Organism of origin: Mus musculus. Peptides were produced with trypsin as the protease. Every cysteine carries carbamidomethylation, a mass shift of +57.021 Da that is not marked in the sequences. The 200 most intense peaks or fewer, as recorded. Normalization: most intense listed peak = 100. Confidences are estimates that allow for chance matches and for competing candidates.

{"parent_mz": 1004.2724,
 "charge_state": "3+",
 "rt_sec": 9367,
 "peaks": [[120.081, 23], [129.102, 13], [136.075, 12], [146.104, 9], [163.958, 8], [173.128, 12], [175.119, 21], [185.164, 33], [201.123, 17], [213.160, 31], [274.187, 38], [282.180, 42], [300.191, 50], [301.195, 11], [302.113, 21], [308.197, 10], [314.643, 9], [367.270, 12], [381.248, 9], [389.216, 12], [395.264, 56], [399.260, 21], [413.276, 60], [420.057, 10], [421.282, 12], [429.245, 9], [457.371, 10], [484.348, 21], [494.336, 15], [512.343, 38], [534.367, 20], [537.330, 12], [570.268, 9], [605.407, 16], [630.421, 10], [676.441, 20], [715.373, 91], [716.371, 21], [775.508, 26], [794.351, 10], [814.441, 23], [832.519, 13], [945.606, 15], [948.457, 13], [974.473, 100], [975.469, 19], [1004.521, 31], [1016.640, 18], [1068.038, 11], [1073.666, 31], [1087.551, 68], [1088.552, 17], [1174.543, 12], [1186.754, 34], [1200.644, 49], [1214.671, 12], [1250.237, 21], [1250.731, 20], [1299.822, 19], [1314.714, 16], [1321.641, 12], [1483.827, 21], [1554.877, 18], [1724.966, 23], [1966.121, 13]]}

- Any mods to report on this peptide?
  None.

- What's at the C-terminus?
  R, that is, arginine.

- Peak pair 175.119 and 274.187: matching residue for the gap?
  The step is 99.068; valine (V) has residue mass 99.068 and matches it.

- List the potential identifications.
  1) LVSLVPPLLLAAVGLAGLLLLCVPTQDVR (99%)

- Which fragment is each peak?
  y1 = 175.119, y2 = 274.187, y3 = 389.216, y6 = 715.373, y7 = 814.441, y8 = 974.473, y9 = 1087.551, y10 = 1200.644, y13 = 1483.827, y14 = 1554.877, y16 = 1724.966, y19 = 1966.121, y24 2+ = 1250.237, b2 = 213.160, b3 = 300.191, b4 = 413.276, b5 = 512.343, b3-H2O = 282.180, b4-H2O = 395.264, b5-H2O = 494.336, a2 = 185.164, a5 = 484.348, int SL-CO = 173.128, int SL = 201.123, int PPL = 308.197, int VSLV = 399.260, int PPLL = 421.282, int PPLLL = 534.367, b3 isotope = 301.195, y6 isotope = 716.371, y8 isotope = 975.469, y9 isotope = 1088.552, y24 2+ isotope = 1250.731